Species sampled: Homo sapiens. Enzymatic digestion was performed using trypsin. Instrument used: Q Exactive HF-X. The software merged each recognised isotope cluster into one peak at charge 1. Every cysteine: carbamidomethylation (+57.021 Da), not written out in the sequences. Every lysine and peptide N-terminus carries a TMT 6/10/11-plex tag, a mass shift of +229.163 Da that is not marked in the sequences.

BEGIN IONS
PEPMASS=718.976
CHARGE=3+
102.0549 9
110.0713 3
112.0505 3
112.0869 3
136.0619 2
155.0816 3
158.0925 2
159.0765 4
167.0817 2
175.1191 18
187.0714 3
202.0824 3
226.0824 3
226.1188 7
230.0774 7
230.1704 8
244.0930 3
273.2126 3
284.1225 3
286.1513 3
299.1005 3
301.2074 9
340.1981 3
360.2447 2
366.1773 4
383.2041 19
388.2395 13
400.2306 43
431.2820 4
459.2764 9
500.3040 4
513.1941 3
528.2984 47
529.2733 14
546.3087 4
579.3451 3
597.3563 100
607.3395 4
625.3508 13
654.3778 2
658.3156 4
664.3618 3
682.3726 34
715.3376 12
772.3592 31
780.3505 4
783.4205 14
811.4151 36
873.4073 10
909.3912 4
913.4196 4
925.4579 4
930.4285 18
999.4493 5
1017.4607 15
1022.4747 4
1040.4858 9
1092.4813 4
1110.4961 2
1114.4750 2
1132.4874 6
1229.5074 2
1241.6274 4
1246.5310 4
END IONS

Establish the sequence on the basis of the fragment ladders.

The 3+ precursor ion, m/z 718.976, has neutral mass 2153.906 Da.

The y ladder begins at 19.018 (water plus a proton) and is read from the C-terminus:
y1 175.1191: +156.1013 = R
y3 400.2306: +225.1115 = a gap that could be P + Q
y4 529.2733: +129.0427 = E
y5 658.3156: +129.0423 = E
y6 715.3376: +57.0220 = G
y7 772.3592: +57.0216 = G
y8 873.4073: +101.0481 = T
y9 930.4285: +57.0212 = G
y10 1017.4607: +87.0322 = S
y11 1132.4874: +115.0267 = D
y12 1246.5310: +114.0436 = N
How far from the last y ion to MH+? 908.38 = a gap, not read here

Take a proton (1.007) as the start and read the b series from the N-terminus:
b1 301.2074: +300.2001 = A with the terminal +229.16
b2 388.2395: +87.0321 = S
b3 459.2764: +71.0369 = A
b ion 780.3505: +321.0741 = a gap, not read here
b ion 909.3912: +129.0407 = E

Partial sequence: ASA<gap 321.0741>ENDSGTGGEE<gap 225.1115>R.

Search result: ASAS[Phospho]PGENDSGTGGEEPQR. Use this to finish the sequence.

- S[Phospho]PG: calculated 321.073, observed 321.0741
- PQ: calculated 225.111, observed 225.1115
Its calculated mass is 2153.907 Da, and the precursor gives 2153.906.

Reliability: 0.99
Peak labels:
528.30	b4-H3PO4
400.23	y3
811.42	b7-H3PO4
682.37	b6-H3PO4
772.36	y7
383.20	y3-NH3
930.43	y9
175.12	y1
1017.46	y10
529.27	y4
625.35	b5-H3PO4
388.24	b2
715.34	y6
873.41	y8
1040.49	b9-H3PO4
301.21	b1
102.05	imm. E
459.28	b3
230.17	tag ion
226.12	int. PQ
230.08	int. ND
1132.49	y11
999.45	y10-H2O
658.32	y5
431.28	a3
1246.53	y12
909.39	b7
925.46	b8-H3PO4
780.35	b6
159.08	int. SA
284.12	int. PGE
273.21	a1
513.19	int. PGEND
286.15	y2-NH3
155.08	int. PG
226.08	int. EN-H2O
187.07	int. GE
202.08	int. ND-CO
244.09	int. EN
112.09	imm. R-NH3
158.09	y1-NH3
1114.48	y11-H2O
360.24	a2
1229.51	y12-NH3